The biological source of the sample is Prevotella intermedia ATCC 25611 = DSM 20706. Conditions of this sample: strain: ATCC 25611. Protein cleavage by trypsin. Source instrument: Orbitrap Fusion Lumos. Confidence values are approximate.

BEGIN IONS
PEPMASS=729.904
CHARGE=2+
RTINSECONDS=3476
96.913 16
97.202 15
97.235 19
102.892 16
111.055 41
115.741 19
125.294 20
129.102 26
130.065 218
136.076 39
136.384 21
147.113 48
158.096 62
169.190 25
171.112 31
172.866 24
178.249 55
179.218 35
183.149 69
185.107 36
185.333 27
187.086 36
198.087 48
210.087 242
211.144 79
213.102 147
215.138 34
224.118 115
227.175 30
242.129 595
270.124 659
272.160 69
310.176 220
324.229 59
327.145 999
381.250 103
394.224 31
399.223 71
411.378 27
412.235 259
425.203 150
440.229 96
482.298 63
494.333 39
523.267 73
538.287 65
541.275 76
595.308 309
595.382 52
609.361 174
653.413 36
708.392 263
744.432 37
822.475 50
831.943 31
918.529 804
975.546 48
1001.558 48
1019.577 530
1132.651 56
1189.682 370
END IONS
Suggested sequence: (+26.02)-GWGITPIIGIDYK
Match confidence: likely
Precursor neutral mass: 1457.793 Da
Explained peaks: 129.10: y1-18, 136.08: Y immonium, 147.11: y1, 171.11: internal GI, 183.15: internal PI-28, 211.14: internal PI, 215.14: internal IT, 227.18: internal II, 242.13: a2, 270.12: b2, 272.16: internal GIT, 310.18: y2, 324.23: internal PII, 327.15: b3, 381.25: internal PIIG, 399.22: internal IGID, 412.24: a4, 425.20: y3, 440.23: b4, 494.33: internal PIIGI, 523.27: b5-18, 538.29: y4, 541.28: b5, 595.31: y5, 609.36: internal PIIGID, 708.39: y6, 918.53: y8, 1001.56: y9-18, 1019.58: y9, 1132.65: y10, 1189.68: y11